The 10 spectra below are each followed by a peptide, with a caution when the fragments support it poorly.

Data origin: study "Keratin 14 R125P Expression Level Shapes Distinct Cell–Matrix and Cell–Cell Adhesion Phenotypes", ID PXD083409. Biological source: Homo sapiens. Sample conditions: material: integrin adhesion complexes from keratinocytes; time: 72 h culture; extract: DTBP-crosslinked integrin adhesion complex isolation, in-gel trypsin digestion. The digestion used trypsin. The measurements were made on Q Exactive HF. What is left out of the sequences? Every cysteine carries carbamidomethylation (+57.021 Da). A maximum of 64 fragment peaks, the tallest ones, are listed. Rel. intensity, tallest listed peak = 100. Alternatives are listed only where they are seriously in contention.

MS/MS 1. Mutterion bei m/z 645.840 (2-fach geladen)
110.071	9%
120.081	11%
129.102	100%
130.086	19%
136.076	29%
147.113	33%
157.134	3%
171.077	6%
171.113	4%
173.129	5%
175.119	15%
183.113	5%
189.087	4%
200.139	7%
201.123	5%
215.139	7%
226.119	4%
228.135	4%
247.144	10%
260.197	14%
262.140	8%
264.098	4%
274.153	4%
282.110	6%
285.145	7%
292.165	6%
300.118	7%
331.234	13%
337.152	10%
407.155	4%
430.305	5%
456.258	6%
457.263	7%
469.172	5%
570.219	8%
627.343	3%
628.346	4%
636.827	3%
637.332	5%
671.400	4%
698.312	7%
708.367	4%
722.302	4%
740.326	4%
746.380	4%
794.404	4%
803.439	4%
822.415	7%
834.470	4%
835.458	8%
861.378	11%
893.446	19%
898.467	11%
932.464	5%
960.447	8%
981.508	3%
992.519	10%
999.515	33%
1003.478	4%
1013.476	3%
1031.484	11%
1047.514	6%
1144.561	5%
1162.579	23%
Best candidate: KYTSW[Dioxidation]YVALK (highly likely, 90%)
Mods: dioxidation on W5
Theoretical neutral mass: 1289.6656 Da
Backbone bonds with an ion: 8 of 9
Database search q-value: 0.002
Order not fixed by the main ion series: S4-W5
Identified fragments: 129.102 -> y1-18; 130.086 -> y1-17; 136.076 -> imm Y; 147.113 -> y1; 171.077 -> TS-18 internal; 171.113 -> VA internal; 189.087 -> TS internal; 260.197 -> y2; 274.153 -> b2-18; 292.165 -> b2; 331.234 -> y3; 407.155 -> TSW[Dioxidation] internal; 430.305 -> y4; 469.172 -> SW[Dioxidation]Y internal; 570.219 -> YTSW[Dioxidation] internal; 637.332 -> parent-17^2; 698.312 -> b5; 794.404 -> y6-17; 861.378 -> b6; 898.467 -> y7; 960.447 -> b7; 981.508 -> y8-18; 999.515 -> y8; 1013.476 -> b8-18; 1031.484 -> b8; 1144.561 -> b9; 1162.579 -> y9

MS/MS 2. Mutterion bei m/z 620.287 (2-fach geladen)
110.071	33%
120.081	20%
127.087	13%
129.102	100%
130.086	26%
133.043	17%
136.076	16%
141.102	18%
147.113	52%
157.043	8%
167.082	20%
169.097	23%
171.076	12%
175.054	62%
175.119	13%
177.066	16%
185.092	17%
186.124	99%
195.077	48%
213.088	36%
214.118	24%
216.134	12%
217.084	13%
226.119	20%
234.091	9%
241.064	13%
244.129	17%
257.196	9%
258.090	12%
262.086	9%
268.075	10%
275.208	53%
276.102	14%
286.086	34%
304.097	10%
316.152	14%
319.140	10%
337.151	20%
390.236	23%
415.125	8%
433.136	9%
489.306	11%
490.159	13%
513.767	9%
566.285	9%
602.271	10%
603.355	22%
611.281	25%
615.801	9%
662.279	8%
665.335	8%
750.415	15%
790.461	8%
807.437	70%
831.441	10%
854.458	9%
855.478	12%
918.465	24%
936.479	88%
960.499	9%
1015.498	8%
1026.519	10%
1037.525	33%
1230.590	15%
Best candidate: [Acetyl]-CTEGFNVDKK (highly likely, 90%)
Mods: acetylation on the N-terminus
Theoretical neutral mass: 1238.5601 Da
Backbone bonds with an ion: 8 of 9
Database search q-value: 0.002
Order not fixed by the main ion series: F5-N6
Identified fragments: 120.081 -> imm F; 129.102 -> y1-18; 130.086 -> y1-17; 133.043 -> imm C(cam); 147.113 -> y1; 175.054 -> a1; 186.124 -> NV-28 internal; 214.118 -> NV internal; 216.134 -> DK-28 internal; 244.129 -> DK internal; 257.196 -> y2-18; 275.208 -> y2; 276.102 -> a2; 286.086 -> b2-18; 304.097 -> b2; 319.140 -> GFN internal; 390.236 -> y3; 415.125 -> b3-18; 433.136 -> b3; 489.306 -> y4; 490.159 -> b4; 611.281 -> parent-18^2; 750.415 -> y6; 807.437 -> y7; 918.465 -> y8-18; 936.479 -> y8; 1037.525 -> y9

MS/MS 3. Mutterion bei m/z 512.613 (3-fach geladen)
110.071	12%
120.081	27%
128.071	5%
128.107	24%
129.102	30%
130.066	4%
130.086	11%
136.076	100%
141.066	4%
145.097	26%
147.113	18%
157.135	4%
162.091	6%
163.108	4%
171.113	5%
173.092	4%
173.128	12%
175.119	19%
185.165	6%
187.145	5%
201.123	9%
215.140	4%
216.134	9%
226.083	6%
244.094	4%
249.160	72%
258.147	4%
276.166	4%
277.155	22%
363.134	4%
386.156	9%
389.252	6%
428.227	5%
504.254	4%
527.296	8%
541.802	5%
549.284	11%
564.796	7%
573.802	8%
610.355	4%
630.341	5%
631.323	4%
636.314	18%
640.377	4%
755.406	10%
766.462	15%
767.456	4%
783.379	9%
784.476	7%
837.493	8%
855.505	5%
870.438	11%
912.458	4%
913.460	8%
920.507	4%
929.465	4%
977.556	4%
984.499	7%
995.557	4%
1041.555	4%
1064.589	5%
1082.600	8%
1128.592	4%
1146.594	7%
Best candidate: IYISGM[Oxidation]AP[Oxidation]RPSLAK (less likely, 20%); else IYISGM[Oxidation]APRP[Oxidation]SLAK (less likely, 20%)
The site of the modification is ambiguous.
Identified fragments for the first candidate: 129.102 -> y1-18; 130.086 -> y1-17; 136.076 -> imm Y; 147.113 -> y1; 201.123 -> y2-17; 249.160 -> a2; 258.147 -> ISG internal; 277.155 -> b2; 363.134 -> SGM[Oxidation]A internal; 541.802 -> y11-64^2; 564.796 -> y11-18^2; 573.802 -> y11^2; 630.341 -> y12^2; 766.462 -> y7-18; 837.493 -> y8-18; 855.505 -> y8; 1041.555 -> y10-18; 1082.600 -> y11-64; 1128.592 -> y11-18; 1146.594 -> y11

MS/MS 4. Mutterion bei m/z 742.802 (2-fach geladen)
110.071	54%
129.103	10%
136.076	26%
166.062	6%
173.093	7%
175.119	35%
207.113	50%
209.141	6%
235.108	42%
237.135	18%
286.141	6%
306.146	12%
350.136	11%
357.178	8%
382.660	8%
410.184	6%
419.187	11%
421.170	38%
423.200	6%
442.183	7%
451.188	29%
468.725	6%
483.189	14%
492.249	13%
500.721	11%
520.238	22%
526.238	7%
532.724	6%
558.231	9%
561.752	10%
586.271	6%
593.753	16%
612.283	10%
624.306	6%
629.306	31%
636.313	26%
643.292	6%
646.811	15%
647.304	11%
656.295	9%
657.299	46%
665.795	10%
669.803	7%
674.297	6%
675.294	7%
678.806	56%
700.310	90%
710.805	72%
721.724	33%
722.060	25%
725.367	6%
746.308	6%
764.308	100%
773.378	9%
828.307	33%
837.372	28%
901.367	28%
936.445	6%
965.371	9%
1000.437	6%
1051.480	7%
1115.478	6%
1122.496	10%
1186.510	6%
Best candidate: AYADVHPM[Dioxidation]MM[Oxidation]DR (less likely, 30%); else AYADVHPM[Dioxidation]M[Oxidation]MDR (less likely, 30%); else AYADVHPMM[Dioxidation]M[Oxidation]DR (less likely, 25%)
The site of the modification is ambiguous.
Identified fragments for the first candidate: 110.071 -> imm H; 136.076 -> imm Y; 175.119 -> y1; 207.113 -> a2; 235.108 -> b2; 286.141 -> ADV internal; 306.146 -> b3; 350.136 -> YAD internal; 421.170 -> b4; 423.200 -> ADVH internal; 451.188 -> y7-64^2; 483.189 -> y7^2; 492.249 -> a5; 500.721 -> y8-64^2; 520.238 -> b5; 532.724 -> y8^2; 629.306 -> a6; 657.299 -> b6; 710.805 -> parent-64^2; 764.308 -> y6-64; 828.307 -> y6; 901.367 -> y7-64; 965.371 -> y7; 1000.437 -> y8-64

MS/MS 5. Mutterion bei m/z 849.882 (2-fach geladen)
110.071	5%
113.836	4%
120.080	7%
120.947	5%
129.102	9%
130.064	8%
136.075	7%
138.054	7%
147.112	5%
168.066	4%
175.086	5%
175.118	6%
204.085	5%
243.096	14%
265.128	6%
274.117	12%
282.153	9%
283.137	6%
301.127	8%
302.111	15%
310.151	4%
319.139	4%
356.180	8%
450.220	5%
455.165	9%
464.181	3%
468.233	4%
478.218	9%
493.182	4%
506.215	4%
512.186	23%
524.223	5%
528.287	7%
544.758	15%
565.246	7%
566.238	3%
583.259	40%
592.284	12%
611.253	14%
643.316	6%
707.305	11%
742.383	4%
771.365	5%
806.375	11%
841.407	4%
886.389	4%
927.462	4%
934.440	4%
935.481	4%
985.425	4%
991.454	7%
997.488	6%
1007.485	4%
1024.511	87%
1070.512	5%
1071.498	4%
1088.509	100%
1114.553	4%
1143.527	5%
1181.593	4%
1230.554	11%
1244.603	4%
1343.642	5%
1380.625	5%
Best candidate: DWH[Oxidation]GVPGQVDAAM[Oxidation]AGR (more likely than not, 65%); else DW[Oxidation]HGVPGQVDAAM[Oxidation]AGR (less likely, 10%)
The site of the modification is ambiguous.
Identified fragments for the first candidate: 110.071 -> imm H; 175.118 -> y1; 274.117 -> a2; 283.137 -> PGQ internal; 302.111 -> b2; 310.151 -> H[Oxidation]GV internal; 455.165 -> b3; 512.186 -> b4; 528.287 -> y6-64; 544.758 -> y11^2; 583.259 -> a5; 592.284 -> y6; 611.253 -> b5; 643.316 -> y7-64; 707.305 -> y7; 742.383 -> y8-64; 806.375 -> y8; 927.462 -> y10-64; 934.440 -> y9; 991.454 -> y10; 1024.511 -> y11-64; 1070.512 -> y11-18; 1071.498 -> y11-17; 1088.509 -> y11; 1244.603 -> y13; 1380.625 -> y14-17

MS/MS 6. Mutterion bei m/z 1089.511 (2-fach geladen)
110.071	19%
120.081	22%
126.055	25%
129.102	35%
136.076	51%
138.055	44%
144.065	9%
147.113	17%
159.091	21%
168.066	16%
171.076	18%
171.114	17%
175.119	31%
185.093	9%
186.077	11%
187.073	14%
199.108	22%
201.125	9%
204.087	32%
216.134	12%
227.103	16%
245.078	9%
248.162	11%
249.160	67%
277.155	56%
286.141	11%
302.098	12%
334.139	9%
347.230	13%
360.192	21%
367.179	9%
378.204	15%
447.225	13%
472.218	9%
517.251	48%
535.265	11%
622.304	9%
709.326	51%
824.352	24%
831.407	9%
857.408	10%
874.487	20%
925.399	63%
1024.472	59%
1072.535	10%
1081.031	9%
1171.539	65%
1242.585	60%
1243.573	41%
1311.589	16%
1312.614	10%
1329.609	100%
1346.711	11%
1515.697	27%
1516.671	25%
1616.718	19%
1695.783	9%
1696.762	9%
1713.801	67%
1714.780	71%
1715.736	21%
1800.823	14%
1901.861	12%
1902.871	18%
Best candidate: IYTSPTWSAFVTDSSW[Oxidation]SAR (more likely than not, 70%)
Identified fragments: 120.081 -> imm F; 136.076 -> imm Y; 159.091 -> imm W; 171.114 -> PT-28 internal; 175.119 -> y1; 185.093 -> SP internal; 199.108 -> PT internal; 201.125 -> VT internal; 249.160 -> a2; 277.155 -> b2; 286.141 -> TSP internal; 360.192 -> b3-18; 378.204 -> b3; 447.225 -> b4-18; 472.218 -> SPTW internal; 517.251 -> y4-18; 535.265 -> y4; 622.304 -> y5; 709.326 -> y6; 824.352 -> y7; 831.407 -> b7-18; 857.408 -> y15^2; 925.399 -> y8; 1024.472 -> y9; 1171.539 -> y10; 1242.585 -> y11; 1311.589 -> y12-18; 1329.609 -> y12; 1515.697 -> y13; 1616.718 -> y14; 1695.783 -> y15-18; 1696.762 -> y15-17; 1713.801 -> y15; 1800.823 -> y16; 1901.861 -> y17; 1902.871 -> y17 13C

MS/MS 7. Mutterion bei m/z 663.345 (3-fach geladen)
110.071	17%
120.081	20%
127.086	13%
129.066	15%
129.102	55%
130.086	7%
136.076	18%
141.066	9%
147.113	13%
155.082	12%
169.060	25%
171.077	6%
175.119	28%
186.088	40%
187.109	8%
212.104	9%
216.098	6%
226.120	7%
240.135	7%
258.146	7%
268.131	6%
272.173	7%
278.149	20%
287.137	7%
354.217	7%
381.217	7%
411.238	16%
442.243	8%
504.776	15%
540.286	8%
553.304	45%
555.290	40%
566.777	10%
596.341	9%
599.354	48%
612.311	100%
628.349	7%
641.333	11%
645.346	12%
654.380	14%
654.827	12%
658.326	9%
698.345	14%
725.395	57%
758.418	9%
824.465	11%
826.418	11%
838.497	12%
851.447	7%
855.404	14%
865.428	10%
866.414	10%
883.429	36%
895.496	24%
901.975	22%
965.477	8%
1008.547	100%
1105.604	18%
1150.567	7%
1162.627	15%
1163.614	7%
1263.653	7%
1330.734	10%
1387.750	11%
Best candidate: GQTGEKGPAGPP[Oxidation]GLLGP[Oxidation]P[Oxidation]GPR (more likely than not, 75%)
Identified fragments: 127.086 -> GP-28 internal; 129.066 -> AG internal; 155.082 -> GP internal; 169.060 -> b2-17; 171.077 -> P[Oxidation]G internal; 175.119 -> y1; 186.088 -> b2; 226.120 -> GPA internal; 240.135 -> EK-18 internal; 258.146 -> EK internal; 268.131 -> GPP[Oxidation] internal; 272.173 -> y2; 278.149 -> y5^2; 287.137 -> b3; 354.217 -> KGPA internal; 381.217 -> PP[Oxidation]GL internal; 442.243 -> y4; 504.776 -> y10^2; 553.304 -> y11^2; 555.290 -> y5; 566.777 -> b13-18^2; 612.311 -> y6; 658.326 -> b7; 725.395 -> y7; 758.418 -> y16^2; 826.418 -> b9; 851.447 -> y18^2; 865.428 -> b10-18; 866.414 -> b10-17; 883.429 -> b10; 895.496 -> y9; 901.975 -> y19^2; 1008.547 -> y10; 1105.604 -> y11; 1150.567 -> b13; 1162.627 -> y12; 1263.653 -> b14; 1330.734 -> y14; 1387.750 -> y15

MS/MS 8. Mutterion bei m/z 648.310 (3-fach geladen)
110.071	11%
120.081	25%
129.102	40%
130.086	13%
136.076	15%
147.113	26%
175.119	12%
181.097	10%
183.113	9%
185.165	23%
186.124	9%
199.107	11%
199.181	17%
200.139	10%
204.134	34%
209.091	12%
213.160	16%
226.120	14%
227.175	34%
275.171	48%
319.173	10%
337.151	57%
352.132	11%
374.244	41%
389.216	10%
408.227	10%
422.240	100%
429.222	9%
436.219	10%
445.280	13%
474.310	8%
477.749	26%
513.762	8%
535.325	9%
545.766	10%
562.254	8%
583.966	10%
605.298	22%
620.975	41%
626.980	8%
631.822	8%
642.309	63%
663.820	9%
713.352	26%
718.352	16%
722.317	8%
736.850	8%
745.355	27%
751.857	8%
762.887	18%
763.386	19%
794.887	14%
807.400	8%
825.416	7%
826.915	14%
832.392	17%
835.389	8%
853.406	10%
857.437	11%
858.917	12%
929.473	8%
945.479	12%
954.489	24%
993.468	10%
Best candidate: unknown

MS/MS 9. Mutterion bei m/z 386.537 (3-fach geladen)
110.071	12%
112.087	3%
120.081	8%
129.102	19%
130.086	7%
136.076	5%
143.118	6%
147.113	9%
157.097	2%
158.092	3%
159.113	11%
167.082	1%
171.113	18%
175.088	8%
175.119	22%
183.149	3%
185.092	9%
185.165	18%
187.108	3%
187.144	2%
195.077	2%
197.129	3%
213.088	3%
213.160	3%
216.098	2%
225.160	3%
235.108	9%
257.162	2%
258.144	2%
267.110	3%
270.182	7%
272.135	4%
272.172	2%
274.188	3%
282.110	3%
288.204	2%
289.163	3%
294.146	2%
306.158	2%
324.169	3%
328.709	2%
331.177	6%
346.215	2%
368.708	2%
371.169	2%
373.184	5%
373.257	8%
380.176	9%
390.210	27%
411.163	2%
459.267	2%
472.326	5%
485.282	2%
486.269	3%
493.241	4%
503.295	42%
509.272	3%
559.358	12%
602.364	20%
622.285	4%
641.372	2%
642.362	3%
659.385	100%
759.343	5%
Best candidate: LVSVHESGW[Oxidation]K (less likely, 35%)
Identified fragments: 110.071 -> imm H; 129.102 -> y1-18; 130.086 -> y1-17; 147.113 -> y1; 185.165 -> a2; 213.160 -> b2; 331.177 -> y2-18; 371.169 -> y6-18^2; 380.176 -> y6^2; 493.241 -> y4; 622.285 -> y5; 759.343 -> y6

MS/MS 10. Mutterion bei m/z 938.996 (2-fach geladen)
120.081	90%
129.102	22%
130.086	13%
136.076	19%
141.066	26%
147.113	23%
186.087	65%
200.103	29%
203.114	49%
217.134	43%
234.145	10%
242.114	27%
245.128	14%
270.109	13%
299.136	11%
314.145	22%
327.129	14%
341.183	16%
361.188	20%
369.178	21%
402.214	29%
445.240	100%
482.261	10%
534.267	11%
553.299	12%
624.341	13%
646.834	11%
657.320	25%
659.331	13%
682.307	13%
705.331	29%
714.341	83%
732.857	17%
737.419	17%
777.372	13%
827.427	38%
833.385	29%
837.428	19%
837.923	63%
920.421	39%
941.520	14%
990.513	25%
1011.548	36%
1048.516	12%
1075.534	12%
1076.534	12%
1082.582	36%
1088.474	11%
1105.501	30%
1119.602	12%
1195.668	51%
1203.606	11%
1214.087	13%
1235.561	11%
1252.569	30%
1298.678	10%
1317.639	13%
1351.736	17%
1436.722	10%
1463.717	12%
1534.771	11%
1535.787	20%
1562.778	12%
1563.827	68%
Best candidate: GGAQPDGVLAALLGPDP[Oxidation]GQK (about even, 40%)
Identified fragments: 129.102 -> y1-18; 130.086 -> y1-17; 147.113 -> y1; 186.087 -> b3; 200.103 -> AQ internal; 270.109 -> PDG internal; 299.136 -> P[Oxidation]GQ internal; 314.145 -> b4; 369.178 -> PDGV internal; 445.240 -> y4; 482.261 -> PDGVL internal; 553.299 -> PDGVLA internal; 657.320 -> y6; 714.341 -> y7; 827.427 -> y8; 1011.548 -> y10; 1082.582 -> y11; 1195.668 -> y12; 1563.827 -> y16